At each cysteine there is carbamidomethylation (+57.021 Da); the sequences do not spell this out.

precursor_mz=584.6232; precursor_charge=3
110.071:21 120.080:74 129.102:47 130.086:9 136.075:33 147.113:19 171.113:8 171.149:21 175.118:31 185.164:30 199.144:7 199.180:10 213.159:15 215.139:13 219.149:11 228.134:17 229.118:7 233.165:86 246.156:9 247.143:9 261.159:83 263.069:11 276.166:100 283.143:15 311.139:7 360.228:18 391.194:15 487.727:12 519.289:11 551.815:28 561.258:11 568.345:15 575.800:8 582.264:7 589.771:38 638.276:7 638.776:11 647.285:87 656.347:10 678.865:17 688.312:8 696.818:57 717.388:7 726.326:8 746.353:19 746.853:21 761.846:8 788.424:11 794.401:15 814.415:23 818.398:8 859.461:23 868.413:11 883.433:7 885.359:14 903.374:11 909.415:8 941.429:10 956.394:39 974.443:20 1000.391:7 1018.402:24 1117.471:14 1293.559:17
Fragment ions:
y2: 276.17
y11++: 647.29
a2: 233.17
b2: 261.16
immonium F: 120.08
y12++: 696.82
y10++: 589.77
y1: 175.12
y7: 814.42
immonium H: 110.07
y13++ M+1: 746.85
internal-VV-CO: 171.15
y8: 974.44
y13++: 746.35
b3: 360.23
y11: 1293.56
y3: 391.19
y8++: 487.73
y9++: 561.26
y11-NH3++: 638.78
y4: 519.29
internal-FV-CO: 219.15
y5: 656.35
internal-FV: 247.14
y12-NH3++: 688.31
internal-VV: 199.14
y11-H2O++: 638.28
Top candidate: LFVVDGFCGTHKDTR (confidence 0.99)
Modified residues: only the fixed ones
Formula: C77H118N22O23S
Intensity explained: 60%
Backbone bonds with an ion: 12 of 14
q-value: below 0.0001
Species: Prevotella intermedia
Stretches of unproven order: L1-F2, G9-T10

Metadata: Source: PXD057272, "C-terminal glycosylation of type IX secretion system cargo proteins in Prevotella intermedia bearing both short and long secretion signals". This sample is of Prevotella intermedia ATCC 25611 = DSM 20706 origin. The study characterises C-terminal glycosylation and signal cleavage of type IX secretion system cargo proteins in Prevotella intermedia, which carry short or long C-terminal signal domains. Membrane and outer membrane vesicle fractions were partially deglycosylated, separated by SDS-PAGE into gel segments and analysed by LC-MS/MS; culture fluid proteins below 10 kDa were analysed to locate cleavage sites. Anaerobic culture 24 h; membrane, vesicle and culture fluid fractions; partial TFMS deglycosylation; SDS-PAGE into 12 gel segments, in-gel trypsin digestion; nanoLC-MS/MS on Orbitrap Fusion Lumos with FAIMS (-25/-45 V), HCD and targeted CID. Recorded for this sample: strain: ATCC 25611; medium: brain-heart infusion and tryptic soy broth with hemin, vitamin K and cysteine; time: 24 h growth. The digestion used trypsin. Measured on Orbitrap Fusion Lumos.